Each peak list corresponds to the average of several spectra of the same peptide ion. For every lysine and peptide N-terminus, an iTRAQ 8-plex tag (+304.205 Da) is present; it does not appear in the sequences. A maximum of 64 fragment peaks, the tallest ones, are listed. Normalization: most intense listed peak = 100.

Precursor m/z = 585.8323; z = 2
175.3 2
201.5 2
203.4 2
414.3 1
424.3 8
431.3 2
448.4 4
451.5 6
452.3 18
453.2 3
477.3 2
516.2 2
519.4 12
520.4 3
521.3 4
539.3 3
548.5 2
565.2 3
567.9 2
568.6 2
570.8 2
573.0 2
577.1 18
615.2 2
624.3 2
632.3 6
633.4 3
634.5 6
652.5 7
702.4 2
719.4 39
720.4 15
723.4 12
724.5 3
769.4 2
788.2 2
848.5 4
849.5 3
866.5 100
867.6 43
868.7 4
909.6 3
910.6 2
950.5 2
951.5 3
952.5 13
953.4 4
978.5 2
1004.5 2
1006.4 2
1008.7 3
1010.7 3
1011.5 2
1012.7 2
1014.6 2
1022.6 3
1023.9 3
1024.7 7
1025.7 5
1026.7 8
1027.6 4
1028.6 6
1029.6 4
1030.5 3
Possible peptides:
1. FSIAWSR: 0.80
2. FSLAWSR: 0.20
Peak identities, assuming the first:
719.4,y6
577.1,precursor-H2O 2+
452.3,b1
720.4,y6 iso1
723.4,b4
519.4,y4
424.3,a1
652.5,b3
632.3,y5
634.5,b3-H2O
448.4,y3
521.3,b2-H2O
909.6,b5
633.4,y5 iso1
724.5,b4 iso1
453.2,b1 iso1
520.4,y4 iso1
539.3,b2
910.6,b5 iso1
175.3,y1
431.3,y3-NH3
978.5,b6-H2O

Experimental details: Source organism: Arabidopsis thaliana. For these spectra the fragmentation method was CID. Fragment masses are of low resolution, good to about 0.5 m/z.